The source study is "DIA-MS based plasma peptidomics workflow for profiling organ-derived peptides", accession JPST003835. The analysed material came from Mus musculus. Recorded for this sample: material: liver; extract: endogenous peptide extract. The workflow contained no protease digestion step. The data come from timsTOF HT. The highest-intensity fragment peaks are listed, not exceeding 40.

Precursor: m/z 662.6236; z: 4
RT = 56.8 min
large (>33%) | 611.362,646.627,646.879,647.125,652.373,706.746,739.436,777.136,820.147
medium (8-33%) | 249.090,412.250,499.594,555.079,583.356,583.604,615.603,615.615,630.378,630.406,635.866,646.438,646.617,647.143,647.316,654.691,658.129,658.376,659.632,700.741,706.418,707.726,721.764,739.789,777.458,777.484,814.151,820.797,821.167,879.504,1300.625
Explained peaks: 630.378 y18+++, 646.627 parent-CH4SO++++, 646.879 parent-CH4SO++++ isotope, 647.125 parent-CH4SO++++ 2nd isotope, 658.129 parent-H2O++++, 658.376 parent-NH3++++, 706.418 y20+++, 739.436 y21+++, 777.136 y22+++, 820.147 y23+++, 879.504 y9
Peptide call: [+42.0106]-M[+15.9949]ELVEVLKRGVQQVTGHGGLRGLL
Reliability: low, 50%
Competing matches: none found